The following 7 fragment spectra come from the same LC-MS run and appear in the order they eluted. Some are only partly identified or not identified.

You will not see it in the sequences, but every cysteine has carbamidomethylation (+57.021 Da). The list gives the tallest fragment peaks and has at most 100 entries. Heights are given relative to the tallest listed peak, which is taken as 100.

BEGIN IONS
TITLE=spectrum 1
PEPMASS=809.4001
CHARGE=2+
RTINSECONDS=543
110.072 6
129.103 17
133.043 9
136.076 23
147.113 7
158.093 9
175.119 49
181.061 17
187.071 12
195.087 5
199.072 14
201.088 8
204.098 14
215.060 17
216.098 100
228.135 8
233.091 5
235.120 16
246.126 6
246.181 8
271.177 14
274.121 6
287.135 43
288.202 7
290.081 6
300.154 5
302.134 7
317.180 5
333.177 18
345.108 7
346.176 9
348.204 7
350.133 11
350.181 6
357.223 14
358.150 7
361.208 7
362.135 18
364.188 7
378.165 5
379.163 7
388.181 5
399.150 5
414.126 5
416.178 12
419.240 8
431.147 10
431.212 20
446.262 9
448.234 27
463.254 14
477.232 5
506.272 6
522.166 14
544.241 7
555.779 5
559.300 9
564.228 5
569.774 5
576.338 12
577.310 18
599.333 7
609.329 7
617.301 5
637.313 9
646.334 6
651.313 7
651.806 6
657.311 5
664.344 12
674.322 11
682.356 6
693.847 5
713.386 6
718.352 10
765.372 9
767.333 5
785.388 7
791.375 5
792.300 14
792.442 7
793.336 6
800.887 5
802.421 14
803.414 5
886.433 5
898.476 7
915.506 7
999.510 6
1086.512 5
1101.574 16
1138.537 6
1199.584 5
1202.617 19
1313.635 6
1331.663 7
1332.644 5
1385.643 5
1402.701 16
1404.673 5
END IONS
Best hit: SQAETGEIKGHYLNA
Confidence in the match: 99%
Could also be: n/a
Modifications: none; Residues the ladder does not order: S1-Q2, G6-E7, N14-A15
What each peak is: 204.098 y2, 317.180 y3, 617.301 y5, 674.322 y6, 802.421 y7, 915.506 y8, 1101.574 y10, 1202.617 y11, 1331.663 y12, 1402.701 y13, 216.098 b2, 287.135 b3, 416.178 b4, 1138.537 b11, 569.774 b11 2+, 651.313 b12 2+, 187.071 y2-NH3, 300.154 y3-NH3, 785.388 y7-NH3, 898.476 y8-NH3, 1313.635 y12-H2O, 199.072 b2-NH3, 399.150 b4-NH3, 388.181 a4, 800.887 parent-NH3 2+, 302.134 internal AET, 358.150 internal GHY, 110.072 Imm-H, 136.076 Imm-Y

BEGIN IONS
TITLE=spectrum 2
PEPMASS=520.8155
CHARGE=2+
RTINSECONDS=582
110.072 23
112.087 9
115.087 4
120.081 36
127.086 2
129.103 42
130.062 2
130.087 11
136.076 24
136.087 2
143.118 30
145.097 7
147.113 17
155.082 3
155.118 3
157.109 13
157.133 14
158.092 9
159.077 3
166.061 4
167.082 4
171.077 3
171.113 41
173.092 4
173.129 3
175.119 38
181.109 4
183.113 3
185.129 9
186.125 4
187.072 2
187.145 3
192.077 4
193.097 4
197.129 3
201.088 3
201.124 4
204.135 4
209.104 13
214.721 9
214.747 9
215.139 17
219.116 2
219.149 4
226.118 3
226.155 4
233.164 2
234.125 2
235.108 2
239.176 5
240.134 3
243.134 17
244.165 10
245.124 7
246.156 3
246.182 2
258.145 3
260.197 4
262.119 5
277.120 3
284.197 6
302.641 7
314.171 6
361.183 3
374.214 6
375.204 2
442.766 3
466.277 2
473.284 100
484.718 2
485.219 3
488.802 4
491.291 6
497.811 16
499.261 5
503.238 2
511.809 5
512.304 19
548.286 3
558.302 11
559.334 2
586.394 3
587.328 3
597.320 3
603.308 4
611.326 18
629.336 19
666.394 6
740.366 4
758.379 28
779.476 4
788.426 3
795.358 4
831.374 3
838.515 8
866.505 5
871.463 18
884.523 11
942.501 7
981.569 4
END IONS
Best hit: RPS(fo)ILALSR
Confidence in the match: 35%
Could also be: n/a
What each peak is: 175.119 y1, 884.523 y8, 442.766 y8 2+, 666.394 b6, 779.476 b7, 866.505 b8, 157.109 y1-H2O, 158.092 y1-NH3, 245.124 y2-NH3, 838.515 a8, 511.809 parent-H2O 2+, 512.304 parent-NH3 2+, 112.087 Imm-R-NH3

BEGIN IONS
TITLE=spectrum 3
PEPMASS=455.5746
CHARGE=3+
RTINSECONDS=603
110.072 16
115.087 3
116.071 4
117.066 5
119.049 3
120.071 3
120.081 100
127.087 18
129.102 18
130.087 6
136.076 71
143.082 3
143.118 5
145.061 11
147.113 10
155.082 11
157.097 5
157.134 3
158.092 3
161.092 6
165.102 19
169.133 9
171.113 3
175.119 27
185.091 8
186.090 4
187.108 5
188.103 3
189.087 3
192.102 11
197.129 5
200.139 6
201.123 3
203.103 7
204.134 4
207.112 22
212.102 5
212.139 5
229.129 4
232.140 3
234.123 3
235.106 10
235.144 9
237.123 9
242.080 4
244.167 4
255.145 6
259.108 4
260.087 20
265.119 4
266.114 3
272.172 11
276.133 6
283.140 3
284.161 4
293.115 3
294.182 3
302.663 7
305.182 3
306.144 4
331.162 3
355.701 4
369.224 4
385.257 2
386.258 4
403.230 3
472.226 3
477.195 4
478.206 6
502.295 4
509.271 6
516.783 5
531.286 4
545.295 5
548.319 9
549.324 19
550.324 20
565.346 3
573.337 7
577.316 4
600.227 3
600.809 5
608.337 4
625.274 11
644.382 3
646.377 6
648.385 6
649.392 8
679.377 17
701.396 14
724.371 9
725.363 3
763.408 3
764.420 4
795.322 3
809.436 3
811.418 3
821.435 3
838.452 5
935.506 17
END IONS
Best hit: FQGPPHGIQVER
Confidence in the match: 99%
Could also be: n/a
Modifications: none; Residues the ladder does not order: F1-Q2, G7-I8, V10-E11
What each peak is: 175.119 y1, 403.230 y3, 531.286 y4, 701.396 y6, 838.452 y7, 935.506 y8, 516.783 y9 2+, 545.295 y10 2+, 276.133 b2, 158.092 y1-NH3, 821.435 y7-NH3, 600.809 y11-NH3 2+, 259.108 b2-NH3, 283.140 internal QGP, 110.072 Imm-H, 120.081 Imm-F

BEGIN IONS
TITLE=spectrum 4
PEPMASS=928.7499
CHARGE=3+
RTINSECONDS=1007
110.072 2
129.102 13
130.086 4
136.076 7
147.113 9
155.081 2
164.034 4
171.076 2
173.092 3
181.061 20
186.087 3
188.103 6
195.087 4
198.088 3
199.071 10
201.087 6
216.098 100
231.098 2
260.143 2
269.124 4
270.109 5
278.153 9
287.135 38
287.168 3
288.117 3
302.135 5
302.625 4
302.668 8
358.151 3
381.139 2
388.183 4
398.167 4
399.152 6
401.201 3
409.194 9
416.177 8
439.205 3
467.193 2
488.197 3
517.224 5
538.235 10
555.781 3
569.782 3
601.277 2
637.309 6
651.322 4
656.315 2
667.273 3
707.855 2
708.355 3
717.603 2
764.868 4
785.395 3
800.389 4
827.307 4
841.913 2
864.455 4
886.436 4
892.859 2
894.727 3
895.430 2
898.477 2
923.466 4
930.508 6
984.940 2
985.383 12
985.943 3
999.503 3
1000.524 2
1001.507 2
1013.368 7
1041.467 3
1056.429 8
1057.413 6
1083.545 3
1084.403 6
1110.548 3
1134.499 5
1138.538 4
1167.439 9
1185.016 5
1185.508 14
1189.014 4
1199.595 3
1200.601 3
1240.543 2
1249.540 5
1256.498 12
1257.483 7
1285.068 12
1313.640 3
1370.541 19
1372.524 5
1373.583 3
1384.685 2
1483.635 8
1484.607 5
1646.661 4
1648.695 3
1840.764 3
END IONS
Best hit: SQAETGEIKGHYLNATAGT(fo)CEEMMK
Confidence in the match: 80%
Could also be: SQAETGEIKGHYLNAT(fo)AGTCEEMMK (prob. 5%)
What each peak is, assuming the first: 147.113 y1, 278.153 y2, 409.194 y3, 538.235 y4, 667.273 y5, 827.307 y6, 1013.368 y8, 1084.403 y9, 1256.498 y11, 1370.541 y12, 1483.635 y13, 1646.661 y14, 1840.764 y16, 984.940 y17 2+, 1041.467 y18 2+, 1134.499 y20 2+, 1185.016 y21 2+, 1249.540 y22 2+, 1285.068 y23 2+, 216.098 b2, 287.135 b3, 416.177 b4, 517.224 b5, 1001.507 b10, 1138.538 b11, 569.782 b11 2+, 651.322 b12 2+, 707.855 b13 2+, 764.868 b14 2+, 800.389 b15 2+, 886.436 b17 2+, 129.102 y1-H2O, 130.086 y1-NH3, 260.143 y2-H2O, 1167.439 y10-H2O, 1240.543 y22-H2O 2+, 198.088 b2-H2O, 199.071 b2-NH3, 269.124 b3-H2O, 270.109 b3-NH3, 398.167 b4-H2O, 399.152 b4-NH3, 841.913 b16-H2O 2+, 188.103 a2, 388.183 a4, 1110.548 a11, 155.081 internal AT-H2O, 173.092 internal AT, 186.087 internal NA, 195.087 internal GH, 201.087 internal AE, 231.098 internal ET, 288.117 internal ETG, 302.135 internal AET, 358.151 internal GHY, 401.201 internal TGEI, 110.072 Imm-H, 136.076 Imm-Y, 708.355 b13 2+ isotope, 1185.508 y21 2+ isotope

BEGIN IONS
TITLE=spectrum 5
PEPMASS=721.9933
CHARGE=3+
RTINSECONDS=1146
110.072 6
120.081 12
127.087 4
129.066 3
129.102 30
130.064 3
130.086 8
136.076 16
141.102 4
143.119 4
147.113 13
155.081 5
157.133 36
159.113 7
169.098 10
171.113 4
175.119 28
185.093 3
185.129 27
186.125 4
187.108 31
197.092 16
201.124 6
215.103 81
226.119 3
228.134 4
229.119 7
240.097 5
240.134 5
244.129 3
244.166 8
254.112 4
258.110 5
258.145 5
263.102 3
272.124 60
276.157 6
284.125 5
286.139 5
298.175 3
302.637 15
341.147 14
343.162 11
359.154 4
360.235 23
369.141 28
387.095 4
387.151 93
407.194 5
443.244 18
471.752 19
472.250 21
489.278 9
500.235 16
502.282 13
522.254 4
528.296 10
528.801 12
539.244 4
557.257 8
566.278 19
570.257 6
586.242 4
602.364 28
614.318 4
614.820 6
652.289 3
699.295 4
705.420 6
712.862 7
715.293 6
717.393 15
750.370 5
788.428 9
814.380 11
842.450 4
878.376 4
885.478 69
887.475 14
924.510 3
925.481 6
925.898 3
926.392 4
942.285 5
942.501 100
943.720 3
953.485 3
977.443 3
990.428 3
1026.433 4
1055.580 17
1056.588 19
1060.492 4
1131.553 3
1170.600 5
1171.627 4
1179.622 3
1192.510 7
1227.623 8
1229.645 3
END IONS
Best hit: LAEQAERYEEM(diox)VEFMEK
Confidence in the match: 25%
Could also be: LAEQAERYEEMVEFM(diox)EK (prob. 5%)
What each peak is, assuming the first: 147.113 y1, 276.157 y2, 407.194 y3, 925.898 y14 2+, 990.428 y15 2+, 185.129 b2, 129.102 y1-H2O, 130.086 y1-NH3, 258.145 y2-H2O, 157.133 a2, 120.081 Imm-F, 136.076 Imm-Y, 926.392 y14 2+ isotope

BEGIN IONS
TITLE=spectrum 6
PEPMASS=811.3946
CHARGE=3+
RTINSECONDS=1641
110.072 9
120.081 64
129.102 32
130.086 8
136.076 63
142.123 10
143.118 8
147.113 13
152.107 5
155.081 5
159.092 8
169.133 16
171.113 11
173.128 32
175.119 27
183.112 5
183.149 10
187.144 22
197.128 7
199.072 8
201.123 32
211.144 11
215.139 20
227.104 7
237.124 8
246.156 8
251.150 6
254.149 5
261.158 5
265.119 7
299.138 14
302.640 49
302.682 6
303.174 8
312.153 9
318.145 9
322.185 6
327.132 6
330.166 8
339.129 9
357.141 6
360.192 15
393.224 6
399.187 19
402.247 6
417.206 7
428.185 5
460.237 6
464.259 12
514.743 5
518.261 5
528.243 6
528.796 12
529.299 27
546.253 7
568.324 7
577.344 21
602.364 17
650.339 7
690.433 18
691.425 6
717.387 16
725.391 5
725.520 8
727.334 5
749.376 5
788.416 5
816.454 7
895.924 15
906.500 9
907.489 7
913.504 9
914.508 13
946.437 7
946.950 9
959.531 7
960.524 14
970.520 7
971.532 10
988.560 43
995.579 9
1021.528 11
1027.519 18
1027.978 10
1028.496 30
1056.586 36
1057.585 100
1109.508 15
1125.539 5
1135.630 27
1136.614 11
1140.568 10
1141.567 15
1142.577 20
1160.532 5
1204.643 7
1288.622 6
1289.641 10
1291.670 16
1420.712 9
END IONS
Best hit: LTYYTPEYETKDTDILAAFR, carrying a sodium ion in place of a proton (+21.982 Da) at an undetermined site
Confidence in the match: 90%
Could also be: n/a
What each peak is: 175.119 y1, 322.185 y2, 393.224 y3, 464.259 y4, 577.344 y5, 690.433 y6, 906.500 y8, 1021.528 y9, 895.924 y15 2+, 1027.978 y17 2+, 1109.508 y18 2+, 215.139 b2, 788.416 y7-NH3, 197.128 b2-H2O, 360.192 b3-H2O, 187.144 a2, 312.153 internal TDI-H2O, 330.166 internal TDI, 120.081 Imm-F, 136.076 Imm-Y

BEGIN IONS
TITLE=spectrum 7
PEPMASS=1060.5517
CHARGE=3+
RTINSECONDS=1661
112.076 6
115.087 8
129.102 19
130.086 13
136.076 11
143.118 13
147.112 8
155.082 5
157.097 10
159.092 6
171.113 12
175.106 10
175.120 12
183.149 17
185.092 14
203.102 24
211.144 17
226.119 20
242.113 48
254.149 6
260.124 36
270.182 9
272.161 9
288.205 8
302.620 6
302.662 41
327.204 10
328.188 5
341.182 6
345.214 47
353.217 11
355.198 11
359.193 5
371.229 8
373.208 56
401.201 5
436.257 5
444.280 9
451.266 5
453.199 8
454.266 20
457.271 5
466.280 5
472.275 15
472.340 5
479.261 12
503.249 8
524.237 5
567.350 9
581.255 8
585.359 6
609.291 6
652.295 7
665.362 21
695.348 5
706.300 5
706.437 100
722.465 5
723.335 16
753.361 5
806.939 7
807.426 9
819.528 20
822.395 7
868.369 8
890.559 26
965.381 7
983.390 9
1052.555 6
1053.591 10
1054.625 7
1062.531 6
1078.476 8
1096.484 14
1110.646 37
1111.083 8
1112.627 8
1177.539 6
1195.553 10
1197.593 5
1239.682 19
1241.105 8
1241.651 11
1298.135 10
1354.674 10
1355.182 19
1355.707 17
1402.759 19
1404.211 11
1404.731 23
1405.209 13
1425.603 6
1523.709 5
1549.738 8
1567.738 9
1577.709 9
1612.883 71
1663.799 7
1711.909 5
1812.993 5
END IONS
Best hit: TTGIVLDSGDGVS(fo)HTVPIYEGYALPHAILR
Confidence in the match: 70%
Could also be: TTGIVLDS(fo)GDGVSHTVPIYEGYALPHAILR (prob. 10%); TTGIVLDSGDGVSHT(fo)VPIYEGYALPHAILR (prob. 5%)
What each peak is, assuming the first: 175.120 y1, 288.205 y2, 706.437 y6, 819.528 y7, 890.559 y8, 1110.646 y10, 1239.682 y11, 1402.759 y12, 1612.883 y14, 806.939 y14 2+, 1812.993 y16, 1111.083 y20 2+, 1298.135 y24 2+, 1404.211 y26 2+, 203.102 b2, 260.124 b3, 373.208 b4, 472.275 b5, 585.359 b6, 1567.738 b16, 1354.674 b26 2+, 345.214 y6-NH3 2+, 185.092 b2-H2O, 242.113 b3-H2O, 355.198 b4-H2O, 454.266 b5-H2O, 567.350 b6-H2O, 1549.738 b16-H2O, 175.106 a2, 444.280 a5, 129.102 internal GV-CO, 143.118 internal GI-CO, 157.097 internal GV, 171.113 internal GI, 183.149 internal PI-CO, 211.144 internal PI, 254.149 internal TGI-H2O, 270.182 internal GIV, 272.161 internal TGI, 328.188 internal VLD, 371.229 internal TGIV, 503.249 internal PIYE, 723.335 internal PIYEGY, 136.076 Imm-Y, 1355.182 b26 2+ isotope

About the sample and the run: Organism(s): Brachypodium distachyon. Conditions of this sample: material: leaf; health: healthy; extract: co-immunoprecipitation eluate, in-gel trypsin digest. Enzymatic digestion was performed using trypsin. Fragmentation was carried out by HCD, with Q Exactive HF as the instrument.